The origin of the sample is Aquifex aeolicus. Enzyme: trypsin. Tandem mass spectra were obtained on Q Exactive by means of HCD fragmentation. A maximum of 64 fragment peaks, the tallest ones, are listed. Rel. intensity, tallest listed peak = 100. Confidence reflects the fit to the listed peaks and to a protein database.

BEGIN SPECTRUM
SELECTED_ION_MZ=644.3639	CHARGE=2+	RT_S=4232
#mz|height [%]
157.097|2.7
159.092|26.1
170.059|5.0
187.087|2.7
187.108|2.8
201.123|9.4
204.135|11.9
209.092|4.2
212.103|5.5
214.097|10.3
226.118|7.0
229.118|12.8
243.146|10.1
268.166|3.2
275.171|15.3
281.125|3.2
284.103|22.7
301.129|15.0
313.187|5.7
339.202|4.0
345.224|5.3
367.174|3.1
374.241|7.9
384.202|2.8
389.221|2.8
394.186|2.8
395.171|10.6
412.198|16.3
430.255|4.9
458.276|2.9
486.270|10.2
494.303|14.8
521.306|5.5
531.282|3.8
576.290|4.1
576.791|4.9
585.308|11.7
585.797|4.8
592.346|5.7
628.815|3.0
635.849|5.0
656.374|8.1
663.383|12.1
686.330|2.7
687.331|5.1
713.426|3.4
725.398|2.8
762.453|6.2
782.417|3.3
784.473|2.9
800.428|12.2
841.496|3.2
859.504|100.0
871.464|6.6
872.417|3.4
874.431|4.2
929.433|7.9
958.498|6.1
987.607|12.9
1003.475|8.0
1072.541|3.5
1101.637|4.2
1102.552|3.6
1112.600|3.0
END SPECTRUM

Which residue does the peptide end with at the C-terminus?
Lysine (K)

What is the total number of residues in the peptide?
A total of 12 residues.

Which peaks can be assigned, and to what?
y2 +GK (204.135), y3 +A (275.171), y4 +V (374.241), y5 +F (521.306), y6 +A (592.346), y7 +A (663.383), y8 +V (762.453), y9 +P (859.504), y9^2 (430.255), y10 +K (987.607), y10^2 (494.303), y11 +N (1101.637), b2 +WN (301.129), y2-NH3 (187.108), b2-NH3 (284.103), b3-NH3 (412.198), prec-NH3^2 (635.849), NK internal (243.146), PVA internal (268.166), PVAA internal (339.202), VAAF internal (389.221), PVAAF internal (486.270), imm(W) (159.092)

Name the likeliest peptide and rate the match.
WNKPVAAFVAGK
How sure: secure, 99%
Alternative assignments: nothing close

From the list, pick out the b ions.
b2.

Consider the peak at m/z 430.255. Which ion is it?
The peak at m/z 430.255 comes from y9^2, that is, the last 9 residues (PVAAFVAGK), charge 2+.